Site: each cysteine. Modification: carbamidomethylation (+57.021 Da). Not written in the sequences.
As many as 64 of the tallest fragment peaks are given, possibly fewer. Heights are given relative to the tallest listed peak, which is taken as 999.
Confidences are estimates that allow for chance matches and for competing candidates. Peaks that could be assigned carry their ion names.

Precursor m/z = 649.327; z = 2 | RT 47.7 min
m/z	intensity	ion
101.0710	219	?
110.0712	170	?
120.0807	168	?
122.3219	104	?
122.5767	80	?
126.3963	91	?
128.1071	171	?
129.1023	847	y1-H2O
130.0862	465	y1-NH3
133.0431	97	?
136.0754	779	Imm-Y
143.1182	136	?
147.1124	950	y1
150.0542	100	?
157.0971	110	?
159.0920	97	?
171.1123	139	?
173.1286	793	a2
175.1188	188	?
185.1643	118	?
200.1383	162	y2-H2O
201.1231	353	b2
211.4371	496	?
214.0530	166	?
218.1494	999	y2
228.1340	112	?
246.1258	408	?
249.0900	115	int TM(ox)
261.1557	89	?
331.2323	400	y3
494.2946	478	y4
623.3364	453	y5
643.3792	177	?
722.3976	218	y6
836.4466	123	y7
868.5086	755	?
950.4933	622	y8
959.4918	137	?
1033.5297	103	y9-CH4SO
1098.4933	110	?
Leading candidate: VTM(ox)NNVEYLAK
Chance of being right: 0.99
Chemical formula: C56H92N14O19S | Calculated monoisotopic mass: 1296.6384 Da | Bonds covered: 9 of 10 | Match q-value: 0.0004 | Stretches of unproven order: V1-T2

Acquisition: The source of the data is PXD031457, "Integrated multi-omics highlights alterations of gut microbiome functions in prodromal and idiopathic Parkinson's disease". Sample conditions: organism: human gut metagenome; material: feces. Digestion enzyme: trypsin. MS instrument: Q Exactive HF.